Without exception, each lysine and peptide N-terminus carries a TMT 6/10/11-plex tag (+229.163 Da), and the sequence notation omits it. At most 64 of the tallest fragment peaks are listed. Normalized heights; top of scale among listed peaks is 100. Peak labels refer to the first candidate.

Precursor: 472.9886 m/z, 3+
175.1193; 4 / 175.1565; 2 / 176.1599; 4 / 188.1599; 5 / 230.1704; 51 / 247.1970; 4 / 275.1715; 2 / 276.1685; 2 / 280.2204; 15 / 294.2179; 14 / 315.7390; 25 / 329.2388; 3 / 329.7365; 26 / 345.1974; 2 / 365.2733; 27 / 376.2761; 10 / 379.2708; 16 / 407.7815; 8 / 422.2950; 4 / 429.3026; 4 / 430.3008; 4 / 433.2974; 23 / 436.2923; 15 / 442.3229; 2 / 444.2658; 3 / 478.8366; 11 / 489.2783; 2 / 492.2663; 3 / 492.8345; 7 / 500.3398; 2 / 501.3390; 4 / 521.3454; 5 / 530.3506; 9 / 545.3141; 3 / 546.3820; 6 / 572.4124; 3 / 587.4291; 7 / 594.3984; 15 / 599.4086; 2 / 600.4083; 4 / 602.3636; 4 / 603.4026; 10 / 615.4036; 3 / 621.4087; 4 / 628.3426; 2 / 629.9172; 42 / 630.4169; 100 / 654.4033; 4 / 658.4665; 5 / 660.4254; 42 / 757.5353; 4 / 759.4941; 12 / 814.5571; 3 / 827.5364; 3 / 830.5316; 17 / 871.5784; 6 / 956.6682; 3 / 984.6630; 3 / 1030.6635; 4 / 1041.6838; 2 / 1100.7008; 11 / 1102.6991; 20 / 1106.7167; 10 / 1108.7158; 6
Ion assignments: 230.1704: whole tag; 294.2179: b1^2; 329.7365: b2^2; 376.2761: y1; 379.2708: b3^2; 407.7815: b4^2; 433.2974: y2; 436.2923: b5^2; 492.8345: b6^2; 521.3454: b7^2; 546.3820: y3; 587.4291: b1; 603.4026: y4; 658.4665: b2; 660.4254: y5; 757.5353: b3; 759.4941: y6; 814.5571: b4; 830.5316: y7; 871.5784: b5; 956.6682: a6; 984.6630: b6; 1041.6838: b7
Plausible peptides:
- KAVGGLGK (almost certain, 99%)
Theoretical neutral mass: 1415.9433 Da | Precursor mass error: +0.5 ppm | Bond coverage: 7 of 7 | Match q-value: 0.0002 | Source protein: Dermcidin (DCD, P81605) | Measured neutral mass: 1415.944 Da

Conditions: Sampled organism(s): Drosophila melanogaster. Recorded for this sample: run type: fraction series; strain: w1118; material: thorax (skeletal muscle), male; mixed conditions: age 1 week and 8 weeks; fraction: 13. Proteins were proteolysed with trypsin. Fragmentation by HCD; spectra measured on Orbitrap Fusion.